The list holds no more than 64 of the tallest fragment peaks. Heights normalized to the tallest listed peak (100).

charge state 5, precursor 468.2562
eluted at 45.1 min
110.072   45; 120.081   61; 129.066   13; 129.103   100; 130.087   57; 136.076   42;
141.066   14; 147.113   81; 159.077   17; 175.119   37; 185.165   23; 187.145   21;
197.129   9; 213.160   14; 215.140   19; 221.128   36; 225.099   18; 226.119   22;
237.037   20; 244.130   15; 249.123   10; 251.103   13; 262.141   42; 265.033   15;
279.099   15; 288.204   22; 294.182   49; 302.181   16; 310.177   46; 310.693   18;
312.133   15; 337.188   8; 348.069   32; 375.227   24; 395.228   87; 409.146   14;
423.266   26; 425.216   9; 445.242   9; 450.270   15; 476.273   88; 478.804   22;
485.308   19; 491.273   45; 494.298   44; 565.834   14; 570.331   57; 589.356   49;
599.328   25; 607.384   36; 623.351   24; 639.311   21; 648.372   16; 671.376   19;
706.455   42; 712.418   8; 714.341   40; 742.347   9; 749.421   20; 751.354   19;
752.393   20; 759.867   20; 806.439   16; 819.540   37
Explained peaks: 129.103 (b2 2+), 395.228 (y3), 147.113 (y1), 120.081 (F immonium), 130.087 (y1-NH3), 294.182 (y2), 110.072 (H immonium), 494.298 (y4), 136.076 (Y immonium), 706.455 (y6), 819.540 (y7), 221.128 (internal-TF-CO), 607.384 (y5), 623.351 (y11 2+), 185.165 (internal-LV-CO), 478.804 (y8 2+), 639.311 (b12-NH3 2+), 187.145 (internal-LT-CO), 759.867 (b14 2+), 749.421 (b6), 215.140 (internal-LT), 751.354 (b14-NH3 2+), 225.099 (internal-SH), 159.077 (internal-TG), 648.372 (b5), 806.439 (b7), 312.133 (internal-SSH), 244.130 (internal-KD), 279.099 (internal-DY), 565.834 (y10 2+), 141.066 (internal-TG-H2O), 213.160 (internal-LV), 251.103 (internal-DY-CO), 249.123 (internal-TF), 425.216 (internal-SSHL), 197.129 (internal-LT-H2O), 445.242 (b8-H2O 2+)
Best match: KKDYLTGTGQDSSHLVLVTFK [99%]
Molecular formula: C105H169N27O33; Error: +3.0 ppm; Bonds covered: 14 of 20; Protein's organism: Homo sapiens; Precursor neutral mass: 2336.245 Da; Residues the ladder does not order: D3-L5, T8-Q10

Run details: The sample is from Homo sapiens. Digested with trypsin. Dissociation method: HCD.